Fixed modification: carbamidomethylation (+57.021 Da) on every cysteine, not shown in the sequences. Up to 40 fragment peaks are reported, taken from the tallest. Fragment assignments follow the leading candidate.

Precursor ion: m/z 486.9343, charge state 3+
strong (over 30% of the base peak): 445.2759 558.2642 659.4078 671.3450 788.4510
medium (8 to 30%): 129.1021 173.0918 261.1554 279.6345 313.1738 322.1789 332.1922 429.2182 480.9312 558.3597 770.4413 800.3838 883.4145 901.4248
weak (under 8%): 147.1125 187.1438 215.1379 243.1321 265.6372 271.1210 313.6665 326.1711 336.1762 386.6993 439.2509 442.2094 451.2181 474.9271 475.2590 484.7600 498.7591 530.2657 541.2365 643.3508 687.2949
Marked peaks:
y1-H2O: 129.1021
y1: 147.1125
internal TI-CO: 187.1438
internal TI: 215.1379
internal EI: 243.1321
y2: 261.1554
b5-NH3++: 271.1210
b5++: 279.6345
y3: 332.1922
b6++: 336.1762
b4: 429.2182
y4: 445.2759
b8++: 451.2181
p-H2O+++: 480.9312
b9-H2O++: 498.7591
a5: 530.2657
b5-NH3: 541.2365
b5: 558.2642
y5: 558.3597
a6: 643.3508
y6: 659.4078
b6: 671.3450
y7-H2O: 770.4413
y7: 788.4510
b7: 800.3838
Possible sequences:
1. SRGQEIETILANK (prob. 0.99)
Mods: none | Elemental formula: C61H107N19O22 | Precursor mass error: -1.9 ppm | Share of listed intensity explained: 81% | Cleavages seen: 9 of 12 | Order not fixed by the main ion series: S1-Q4

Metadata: The sample: run type: standard. Fragment ions were generated by HCD. These are synthetic peptides, not a digest.